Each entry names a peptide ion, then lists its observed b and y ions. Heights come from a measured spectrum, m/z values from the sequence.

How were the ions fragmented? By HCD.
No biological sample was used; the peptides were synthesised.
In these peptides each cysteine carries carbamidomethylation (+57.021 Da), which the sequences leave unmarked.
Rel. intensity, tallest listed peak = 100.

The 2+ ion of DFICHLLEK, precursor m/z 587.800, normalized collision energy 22
BEGIN PEAKS
263.103;66 b2
276.155;21 y2
376.187;23 b3
389.239;18 y3
400.210;5 y6++
456.752;83 y7++
502.324;14 y4
530.286;81 y8++
536.217;4 b4
639.382;34 y5
673.276;5 b5
786.360;21 b6
799.413;100 y6
899.444;30 b7
912.497;56 y7
1028.487;42 b8
END PEAKS

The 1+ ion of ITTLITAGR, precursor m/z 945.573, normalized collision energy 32
BEGIN PEAKS
175.119;77 y1
215.139;43 b2
303.178;30 y3
316.187;56 b3
404.225;24 y4
429.271;100 b4
517.309;16 y5
542.355;32 b5
END PEAKS

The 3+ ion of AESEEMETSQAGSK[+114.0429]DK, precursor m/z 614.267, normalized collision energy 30
BEGIN PEAKS
147.113;7 y1
201.087;71 b2
262.140;8 y2
288.119;9 b3
360.188;4 y6++
467.733;6 y8++
504.278;11 y3
518.257;8 y9++
546.204;5 b5
582.778;10 y10++
591.310;21 y4
648.331;100 y5
677.245;7 b6
712.820;9 y12++
719.368;90 y6
806.287;9 b7
820.857;31 y14++
847.427;21 y7
907.335;5 b8
934.459;31 y8
1035.506;29 y9
1164.549;16 y10
1295.590;7 y11
END PEAKS

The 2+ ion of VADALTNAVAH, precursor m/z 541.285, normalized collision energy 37
BEGIN PEAKS
156.077;93 y1
171.113;60 b2
227.114;100 y2
286.140;84 b3
326.182;31 y3
357.177;16 b4
397.219;20 y4
470.261;1 b5
511.262;22 y5
571.309;2 b6
612.310;54 y6
685.352;5 b7
725.394;20 y7
756.389;4 b8
796.431;10 y8
911.458;16 y9
982.495;10 y10
END PEAKS

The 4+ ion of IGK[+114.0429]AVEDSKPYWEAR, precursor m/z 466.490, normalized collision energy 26
BEGIN PEAKS
171.113;7 b2
175.119;4 y1
242.648;4 b4++
246.156;13 y2
375.199;20 y3
411.201;12 y6++
413.251;8 b3
475.248;7 y7++
484.288;15 b4
518.764;32 y8++
561.278;12 y4
564.950;28 y13+++
576.278;56 y9++
583.356;12 b5
583.957;47 y14+++
640.799;100 y10++
690.333;22 y11++
712.399;3 b6
724.341;5 y5
725.852;31 y12++
821.394;73 y6
END PEAKS

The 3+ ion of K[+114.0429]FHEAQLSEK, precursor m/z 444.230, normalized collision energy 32
BEGIN PEAKS
147.113;65 y1
238.639;5 y4++
264.140;4 b3++
276.155;21 y2
363.187;100 y3
428.209;4 b6++
471.238;91 y8++
476.271;77 y4
544.772;40 y9++
604.330;36 y5
675.367;62 y6
727.352;7 b5
804.410;61 y7
855.411;10 b6
941.469;41 y8
1088.537;14 y9
END PEAKS

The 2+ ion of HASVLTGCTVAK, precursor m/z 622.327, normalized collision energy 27
BEGIN PEAKS
147.113;8 y1
209.103;85 b2
218.150;15 y2
296.135;12 b3
317.218;4 y3
395.204;12 b4
508.288;12 b5
635.318;12 y6
736.366;23 y7
849.450;23 y8
927.435;8 b9
948.518;15 y9
1026.504;8 b10
1035.550;100 y10
1097.541;8 b11
1106.587;35 y11
END PEAKS

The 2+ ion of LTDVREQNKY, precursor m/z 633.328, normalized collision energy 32
BEGIN PEAKS
182.081;18 y1
215.139;37 b2
310.176;38 y2
330.166;27 b3
468.749;60 y7++
478.743;7 b8++
526.262;7 y8++
542.791;12 b9++
576.786;50 y9++
585.336;8 b5
714.378;20 b6
837.421;22 y6
842.437;49 b7
936.490;33 y7
956.480;100 b8
1051.517;66 y8
1084.575;15 b9
1152.564;28 y9
END PEAKS